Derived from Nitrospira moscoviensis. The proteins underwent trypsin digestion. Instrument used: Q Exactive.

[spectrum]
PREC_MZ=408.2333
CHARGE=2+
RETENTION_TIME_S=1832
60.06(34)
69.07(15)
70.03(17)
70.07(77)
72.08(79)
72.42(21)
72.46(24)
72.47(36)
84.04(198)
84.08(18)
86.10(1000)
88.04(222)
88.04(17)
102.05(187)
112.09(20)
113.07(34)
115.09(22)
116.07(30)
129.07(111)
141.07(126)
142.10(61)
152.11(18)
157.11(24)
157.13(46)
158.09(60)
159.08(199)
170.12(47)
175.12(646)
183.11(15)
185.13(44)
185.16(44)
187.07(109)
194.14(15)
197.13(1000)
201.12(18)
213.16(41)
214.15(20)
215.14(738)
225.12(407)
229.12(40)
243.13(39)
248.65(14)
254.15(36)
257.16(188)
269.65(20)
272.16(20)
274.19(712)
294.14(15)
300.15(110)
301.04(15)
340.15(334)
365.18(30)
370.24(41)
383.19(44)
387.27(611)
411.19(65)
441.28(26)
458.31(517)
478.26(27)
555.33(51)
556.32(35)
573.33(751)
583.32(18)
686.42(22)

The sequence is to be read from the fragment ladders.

The 2+ precursor at m/z 408.2333 corresponds to a neutral mass of 814.452 Da.

y fragments, read from the C-terminus, starting with one water and one proton (19.018):
y1 175.12: +156.10 = R
y2 274.19: +99.07 = V
y3 387.27: +113.08 = L/I
y4 458.31: +71.04 = A
y5 573.33: +115.02 = D
y6 686.42: +113.09 = L/I
Difference between MH+ and the last y ion: 129.04 = E

The peptide ELDAIVR is the match, with a theoretical mass of 814.455 Da. The steps do not tell L from I, so the letters chosen there are not shown by the ladders.

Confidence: 99%
Fragment assignments: 175.12 [y1], 274.19 [y2], 387.27 [y3], 458.31 [y4], 573.33 [y5], 686.42 [y6], 243.13 [b2], 157.11 [y1-H2O], 158.09 [y1-NH3], 257.16 [y2-NH3], 370.24 [y3-NH3], 441.28 [y4-NH3], 555.33 [y5-H2O], 225.12 [b2-H2O], 340.15 [b3-H2O], 411.19 [b4-H2O], 102.05 [a1], 215.14 [a2], 157.13 [internal-AI-CO], 159.08 [internal-DA-CO], 185.13 [internal-AI], 185.16 [internal-IV-CO], 187.07 [internal-DA], 201.12 [internal-LD-CO], 213.16 [internal-IV], 229.12 [internal-LD], 300.15 [internal-LDA], 72.08 [V immonium], 84.04 [E-H2O immonium], 86.10 [L/I immonium], 88.04 [D immonium], 112.09 [R-NH3 immonium]